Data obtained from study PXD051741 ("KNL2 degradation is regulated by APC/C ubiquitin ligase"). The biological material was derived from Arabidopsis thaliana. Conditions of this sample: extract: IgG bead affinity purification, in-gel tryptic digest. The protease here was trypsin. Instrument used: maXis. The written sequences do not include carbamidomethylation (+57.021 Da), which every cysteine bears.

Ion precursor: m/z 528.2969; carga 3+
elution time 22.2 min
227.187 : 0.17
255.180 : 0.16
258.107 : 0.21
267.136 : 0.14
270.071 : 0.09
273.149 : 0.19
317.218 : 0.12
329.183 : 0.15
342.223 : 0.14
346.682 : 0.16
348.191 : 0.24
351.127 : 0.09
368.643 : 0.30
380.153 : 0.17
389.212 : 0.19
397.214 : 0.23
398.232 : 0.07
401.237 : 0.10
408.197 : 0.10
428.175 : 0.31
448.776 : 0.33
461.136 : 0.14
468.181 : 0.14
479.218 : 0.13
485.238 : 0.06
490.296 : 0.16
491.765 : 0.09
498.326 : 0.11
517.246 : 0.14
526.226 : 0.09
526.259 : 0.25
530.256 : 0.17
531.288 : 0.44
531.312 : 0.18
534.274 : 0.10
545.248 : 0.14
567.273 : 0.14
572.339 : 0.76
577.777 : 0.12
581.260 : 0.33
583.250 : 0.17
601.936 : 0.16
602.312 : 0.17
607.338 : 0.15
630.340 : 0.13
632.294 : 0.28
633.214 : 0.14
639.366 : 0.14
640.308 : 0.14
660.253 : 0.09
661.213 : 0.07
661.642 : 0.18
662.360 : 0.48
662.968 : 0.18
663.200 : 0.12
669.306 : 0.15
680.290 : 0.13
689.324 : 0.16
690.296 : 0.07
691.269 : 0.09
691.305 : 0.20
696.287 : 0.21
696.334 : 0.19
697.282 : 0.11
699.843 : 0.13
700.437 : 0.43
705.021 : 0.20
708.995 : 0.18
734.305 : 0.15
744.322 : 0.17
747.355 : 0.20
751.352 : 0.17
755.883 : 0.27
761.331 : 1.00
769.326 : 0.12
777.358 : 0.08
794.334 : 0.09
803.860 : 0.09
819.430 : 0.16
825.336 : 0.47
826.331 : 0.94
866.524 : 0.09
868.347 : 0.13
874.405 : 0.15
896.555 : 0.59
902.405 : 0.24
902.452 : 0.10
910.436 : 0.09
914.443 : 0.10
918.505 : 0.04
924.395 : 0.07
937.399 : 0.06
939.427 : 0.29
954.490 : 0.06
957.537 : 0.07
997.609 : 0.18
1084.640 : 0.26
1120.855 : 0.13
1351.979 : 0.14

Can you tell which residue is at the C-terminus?
Lysine, written K.

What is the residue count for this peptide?
15 residues.

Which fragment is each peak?
y3: 317.218
y9²⁺: 448.776
y10-H2O²⁺: 490.296
y6: 572.339
y12²⁺: 607.338
b13²⁺: 662.360
y7: 700.437
y9: 896.555
y10: 997.609
y11: 1084.640

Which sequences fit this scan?
LQQESTPVKPSAGLK
Match confidence: confident, 99%

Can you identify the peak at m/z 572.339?
m/z 572.339 = y6; the last 6 residues (PSAGLK), charge 1+.

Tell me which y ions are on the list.
y3, y6, y7, y9, y10, y11 and y12.

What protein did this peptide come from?
(thale cress) hypothetical protein (AT9943_LOCUS16530, A0A7G2F229), residues 562 to 576 (not unique: other genes encoding it, 5).